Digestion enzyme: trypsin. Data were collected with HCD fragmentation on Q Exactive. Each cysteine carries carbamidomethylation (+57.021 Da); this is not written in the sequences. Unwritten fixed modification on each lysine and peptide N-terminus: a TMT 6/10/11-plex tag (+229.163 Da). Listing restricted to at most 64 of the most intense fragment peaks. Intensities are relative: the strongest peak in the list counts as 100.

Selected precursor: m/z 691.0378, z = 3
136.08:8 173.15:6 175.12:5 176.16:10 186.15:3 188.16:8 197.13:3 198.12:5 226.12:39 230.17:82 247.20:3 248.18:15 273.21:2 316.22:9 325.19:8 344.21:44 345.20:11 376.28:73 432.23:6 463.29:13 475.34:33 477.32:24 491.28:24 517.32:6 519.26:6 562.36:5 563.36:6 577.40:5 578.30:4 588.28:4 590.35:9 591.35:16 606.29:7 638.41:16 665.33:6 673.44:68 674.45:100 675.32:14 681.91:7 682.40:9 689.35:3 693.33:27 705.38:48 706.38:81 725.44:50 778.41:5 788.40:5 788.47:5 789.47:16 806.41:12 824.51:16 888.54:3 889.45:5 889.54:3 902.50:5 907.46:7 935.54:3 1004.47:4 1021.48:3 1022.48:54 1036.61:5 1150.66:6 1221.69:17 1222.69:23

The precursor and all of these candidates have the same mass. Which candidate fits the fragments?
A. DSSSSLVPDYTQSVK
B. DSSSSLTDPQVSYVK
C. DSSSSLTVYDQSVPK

B, sequence DSSSSLTDPQVSYVK.

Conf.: confident
Fragment matches:
* 376.28 = y(1)
* 475.34 = y(2)
* 638.41 = y(3)
* 725.44 = y(4)
* 824.51 = y(5)
* 345.20 = b(1)
* 432.23 = b(2)
* 519.26 = b(3)
* 606.29 = b(4)
* 693.33 = b(5)
* 806.41 = b(6)
* 907.46 = b(7)
* 1022.48 = b(8)
* 935.54 = y(6)-NH3
* 588.28 = b(4)-H2O
* 675.32 = b(5)-H2O
* 788.40 = b(6)-H2O
* 889.45 = b(7)-H2O
* 1004.47 = b(8)-H2O
* 578.30 = a(4)
* 665.33 = a(5)
* 778.41 = a(6)
* 325.19 = int(PQV)
* 136.08 = immonium Y
* 230.17 = whole tag